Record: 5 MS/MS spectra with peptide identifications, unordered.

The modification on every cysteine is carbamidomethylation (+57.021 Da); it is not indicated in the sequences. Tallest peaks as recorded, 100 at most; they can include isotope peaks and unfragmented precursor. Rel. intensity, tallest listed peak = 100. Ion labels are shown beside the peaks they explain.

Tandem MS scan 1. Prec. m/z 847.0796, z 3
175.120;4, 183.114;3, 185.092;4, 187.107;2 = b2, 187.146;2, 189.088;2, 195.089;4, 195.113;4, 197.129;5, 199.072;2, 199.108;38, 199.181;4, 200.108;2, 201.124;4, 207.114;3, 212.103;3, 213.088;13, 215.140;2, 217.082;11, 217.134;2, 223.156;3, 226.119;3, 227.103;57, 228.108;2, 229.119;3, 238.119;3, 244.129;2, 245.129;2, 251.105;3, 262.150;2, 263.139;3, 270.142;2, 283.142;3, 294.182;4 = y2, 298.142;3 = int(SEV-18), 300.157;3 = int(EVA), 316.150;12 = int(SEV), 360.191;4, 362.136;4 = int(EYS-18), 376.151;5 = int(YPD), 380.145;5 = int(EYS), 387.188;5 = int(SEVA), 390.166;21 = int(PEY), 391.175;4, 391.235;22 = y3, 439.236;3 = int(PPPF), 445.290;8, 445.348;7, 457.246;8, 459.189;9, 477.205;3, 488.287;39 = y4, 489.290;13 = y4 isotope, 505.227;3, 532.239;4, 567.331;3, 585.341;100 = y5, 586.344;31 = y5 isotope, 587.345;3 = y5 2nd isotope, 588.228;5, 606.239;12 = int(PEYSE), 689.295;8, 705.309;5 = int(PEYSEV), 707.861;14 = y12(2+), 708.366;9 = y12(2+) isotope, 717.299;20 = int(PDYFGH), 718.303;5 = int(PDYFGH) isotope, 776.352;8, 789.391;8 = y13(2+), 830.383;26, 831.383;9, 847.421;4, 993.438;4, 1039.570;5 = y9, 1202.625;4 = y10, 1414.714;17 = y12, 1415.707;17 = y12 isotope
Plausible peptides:
* SVPEYSEVAYPDYFGHIPPPFK (fairly high)
Error: +2.5 ppm | Source protein: Cytosolic carboxypeptidase 1 (AGTPBP1, Q9UPW5) | Location: 639-660

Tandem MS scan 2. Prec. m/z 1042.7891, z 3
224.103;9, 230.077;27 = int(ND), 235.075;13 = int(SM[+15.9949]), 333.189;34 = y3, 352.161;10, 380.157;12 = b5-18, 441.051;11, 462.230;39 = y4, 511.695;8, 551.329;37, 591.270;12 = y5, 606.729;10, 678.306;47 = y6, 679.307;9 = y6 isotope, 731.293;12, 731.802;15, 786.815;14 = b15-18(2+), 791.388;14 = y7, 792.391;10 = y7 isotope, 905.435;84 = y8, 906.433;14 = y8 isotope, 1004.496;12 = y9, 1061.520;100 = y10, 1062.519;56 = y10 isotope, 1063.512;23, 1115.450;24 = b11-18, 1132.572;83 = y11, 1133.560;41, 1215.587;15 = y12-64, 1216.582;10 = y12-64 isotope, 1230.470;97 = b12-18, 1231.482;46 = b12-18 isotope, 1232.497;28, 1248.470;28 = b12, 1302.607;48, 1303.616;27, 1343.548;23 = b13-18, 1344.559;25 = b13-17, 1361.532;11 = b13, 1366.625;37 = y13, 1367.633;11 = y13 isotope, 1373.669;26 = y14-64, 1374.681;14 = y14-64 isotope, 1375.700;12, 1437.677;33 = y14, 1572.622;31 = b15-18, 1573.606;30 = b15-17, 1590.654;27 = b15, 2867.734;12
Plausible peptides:
* EPGGGSFRDDDDINDVASM[+15.9949]AGVNLSEESAR (fairly high)
Error: -0.8 ppm | Source protein: Transcription initiation factor TFIID subunit 4 (TAF4, O00268) | Location: 822-851

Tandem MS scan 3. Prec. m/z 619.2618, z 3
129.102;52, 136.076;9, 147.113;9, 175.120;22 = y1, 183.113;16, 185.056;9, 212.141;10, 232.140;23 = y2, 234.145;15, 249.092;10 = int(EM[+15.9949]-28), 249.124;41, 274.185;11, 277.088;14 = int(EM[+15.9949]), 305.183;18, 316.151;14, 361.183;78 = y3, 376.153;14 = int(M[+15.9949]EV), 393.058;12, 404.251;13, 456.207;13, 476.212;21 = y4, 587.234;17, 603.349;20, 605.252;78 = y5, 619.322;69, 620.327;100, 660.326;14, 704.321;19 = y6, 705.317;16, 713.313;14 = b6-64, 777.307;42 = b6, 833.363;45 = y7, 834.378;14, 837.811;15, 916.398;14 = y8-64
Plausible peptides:
* KNEEM[+15.9949]EVM[+15.9949]EVEDEGR (high)
Error: +1.3 ppm | Source protein: Microfibrillar-associated protein 1 (MFAP1, P55081) | Location: 160-174

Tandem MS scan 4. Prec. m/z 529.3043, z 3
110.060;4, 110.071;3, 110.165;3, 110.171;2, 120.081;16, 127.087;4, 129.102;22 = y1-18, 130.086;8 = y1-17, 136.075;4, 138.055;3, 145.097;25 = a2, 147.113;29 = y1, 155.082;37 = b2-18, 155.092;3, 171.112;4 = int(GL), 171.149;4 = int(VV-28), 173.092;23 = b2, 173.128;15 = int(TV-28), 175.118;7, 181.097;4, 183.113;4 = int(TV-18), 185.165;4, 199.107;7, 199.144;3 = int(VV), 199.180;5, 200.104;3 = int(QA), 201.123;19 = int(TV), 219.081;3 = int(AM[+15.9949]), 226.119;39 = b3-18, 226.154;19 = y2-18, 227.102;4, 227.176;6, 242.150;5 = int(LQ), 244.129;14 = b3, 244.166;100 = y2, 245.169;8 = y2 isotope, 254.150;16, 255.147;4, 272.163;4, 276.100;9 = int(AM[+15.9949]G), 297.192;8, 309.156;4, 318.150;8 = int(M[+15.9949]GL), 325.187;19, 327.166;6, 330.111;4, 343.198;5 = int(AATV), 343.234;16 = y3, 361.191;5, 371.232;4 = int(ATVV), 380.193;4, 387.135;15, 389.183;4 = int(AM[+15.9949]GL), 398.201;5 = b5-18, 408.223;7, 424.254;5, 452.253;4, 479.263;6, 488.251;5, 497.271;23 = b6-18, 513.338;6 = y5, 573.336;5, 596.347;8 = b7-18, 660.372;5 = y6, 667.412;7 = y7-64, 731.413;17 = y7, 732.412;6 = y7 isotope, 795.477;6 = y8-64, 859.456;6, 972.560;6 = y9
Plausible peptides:
* ATAATVVLQAM[+15.9949]GLVPK (high)
Error: +0.1 ppm | Source protein: Isoform A of Protein SON (SON, P18583-2) | Location: 2110-2125

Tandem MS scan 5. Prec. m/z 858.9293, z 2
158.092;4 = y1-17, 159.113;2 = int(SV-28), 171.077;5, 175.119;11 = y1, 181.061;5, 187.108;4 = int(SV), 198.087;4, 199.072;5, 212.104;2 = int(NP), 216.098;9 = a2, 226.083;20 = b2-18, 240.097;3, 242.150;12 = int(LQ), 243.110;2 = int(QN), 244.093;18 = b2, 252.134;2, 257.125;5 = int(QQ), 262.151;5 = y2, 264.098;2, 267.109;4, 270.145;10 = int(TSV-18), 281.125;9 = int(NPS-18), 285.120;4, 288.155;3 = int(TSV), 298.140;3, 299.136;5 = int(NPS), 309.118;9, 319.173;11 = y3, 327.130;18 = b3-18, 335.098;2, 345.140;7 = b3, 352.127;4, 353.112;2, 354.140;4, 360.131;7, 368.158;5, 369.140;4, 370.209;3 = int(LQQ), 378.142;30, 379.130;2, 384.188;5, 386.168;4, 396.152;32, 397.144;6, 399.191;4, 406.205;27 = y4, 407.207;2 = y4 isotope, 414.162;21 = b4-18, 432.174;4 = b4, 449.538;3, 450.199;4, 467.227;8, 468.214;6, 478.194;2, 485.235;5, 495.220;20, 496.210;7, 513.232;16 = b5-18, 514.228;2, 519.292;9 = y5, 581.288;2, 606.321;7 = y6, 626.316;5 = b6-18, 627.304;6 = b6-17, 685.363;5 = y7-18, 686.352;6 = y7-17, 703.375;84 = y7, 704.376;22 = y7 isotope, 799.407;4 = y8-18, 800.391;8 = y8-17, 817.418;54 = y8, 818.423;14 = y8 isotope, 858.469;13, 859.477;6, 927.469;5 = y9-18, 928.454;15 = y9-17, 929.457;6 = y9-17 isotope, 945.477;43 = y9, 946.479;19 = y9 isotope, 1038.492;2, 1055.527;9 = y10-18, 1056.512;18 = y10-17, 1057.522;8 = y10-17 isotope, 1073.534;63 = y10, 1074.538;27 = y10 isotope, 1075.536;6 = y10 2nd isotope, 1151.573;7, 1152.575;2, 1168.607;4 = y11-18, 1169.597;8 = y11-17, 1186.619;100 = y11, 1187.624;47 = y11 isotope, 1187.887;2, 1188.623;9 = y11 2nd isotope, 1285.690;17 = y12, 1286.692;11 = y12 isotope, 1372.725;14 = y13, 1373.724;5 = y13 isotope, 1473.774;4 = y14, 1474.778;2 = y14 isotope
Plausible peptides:
* ENTSVLQQNPSLSGSR (high)
Error: +0.1 ppm | Source protein: Transcription initiation factor TFIID subunit 8 (TAF8, Q7Z7C8) | Location: 268-283

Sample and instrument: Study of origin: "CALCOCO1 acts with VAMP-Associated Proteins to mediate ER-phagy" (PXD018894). The specimen is from Homo sapiens. The study asks which proteins interact with the autophagy receptor CALCOCO1 and how it mediates ER-phagy. EGFP-CALCOCO1 was immunoprecipitated from stably expressing HEK293 cells and bound proteins were identified by mass spectrometry, filtered against a GFP control pull-down. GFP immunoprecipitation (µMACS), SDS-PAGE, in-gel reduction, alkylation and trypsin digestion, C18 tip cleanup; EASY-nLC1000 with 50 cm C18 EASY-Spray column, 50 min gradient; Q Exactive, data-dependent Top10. Sample details: strain: Flp-In T-REx HEK293; material: cell lysate; genotype: stable expression of EGFP-CALCOCO1; treatment: bait: EGFP-CALCOCO1; extract: GFP immunoprecipitate. Proteolysis was carried out with trypsin. Tandem mass spectra were obtained on Q Exactive by means of HCD fragmentation.